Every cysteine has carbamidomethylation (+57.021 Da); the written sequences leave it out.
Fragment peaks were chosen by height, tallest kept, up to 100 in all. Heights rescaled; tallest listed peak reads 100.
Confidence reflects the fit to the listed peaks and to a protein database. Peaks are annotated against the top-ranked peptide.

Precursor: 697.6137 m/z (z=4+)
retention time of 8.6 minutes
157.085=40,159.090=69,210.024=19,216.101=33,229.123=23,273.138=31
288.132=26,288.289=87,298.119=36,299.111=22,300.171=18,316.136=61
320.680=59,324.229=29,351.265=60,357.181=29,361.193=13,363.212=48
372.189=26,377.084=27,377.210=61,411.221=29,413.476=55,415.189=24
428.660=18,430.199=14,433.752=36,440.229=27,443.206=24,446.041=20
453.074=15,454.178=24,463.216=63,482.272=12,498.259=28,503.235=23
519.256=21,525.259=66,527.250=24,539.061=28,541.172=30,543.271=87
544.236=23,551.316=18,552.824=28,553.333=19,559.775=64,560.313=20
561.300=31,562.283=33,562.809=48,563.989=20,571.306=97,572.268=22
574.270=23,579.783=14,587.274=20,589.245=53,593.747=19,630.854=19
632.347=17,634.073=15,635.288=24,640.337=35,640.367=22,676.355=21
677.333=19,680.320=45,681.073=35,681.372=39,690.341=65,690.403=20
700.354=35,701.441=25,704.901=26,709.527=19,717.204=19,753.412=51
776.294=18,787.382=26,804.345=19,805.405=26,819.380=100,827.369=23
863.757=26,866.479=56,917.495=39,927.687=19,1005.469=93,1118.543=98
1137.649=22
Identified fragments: 159.090 = imm. W | 229.123 = b2 | 324.229 = internal PLL | 411.221 = b4-H2O | 463.216 = y4 | 503.235 = y8^2 | 519.256 = internal LQYN | 525.259 = b5-H2O | 543.271 = b5 | 559.775 = y9^2 | 562.283 = y5 | 640.337 = b6 | 690.341 = y6 | 753.412 = b7 | 819.380 = y7 | 1005.469 = y8 | 1118.543 = y9
Call: IDLSNPLLLQYNWVIWEQVSDNK
Match probability: 90%
Other candidates: n/a
Formula: C129H195N31O38 | Calculated mass: 2786.4279 Da | Precursor error: -0.8 ppm | Share of listed intensity explained: 30% | Backbone bonds with an ion: 10 of 22 | Protein's organism: Plasmodium falciparum | Residues whose order the peaks leave open: I1-D2, L3-N5, L8-V14, S20-K23

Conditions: Derived from Plasmodium falciparum 3D7. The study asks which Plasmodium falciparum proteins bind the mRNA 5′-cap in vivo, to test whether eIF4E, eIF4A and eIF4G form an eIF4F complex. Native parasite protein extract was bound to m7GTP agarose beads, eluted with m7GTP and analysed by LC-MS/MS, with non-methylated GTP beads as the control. The sample: strain: 3D7. Proteolytic enzyme: trypsin. The measurements were made on impact II.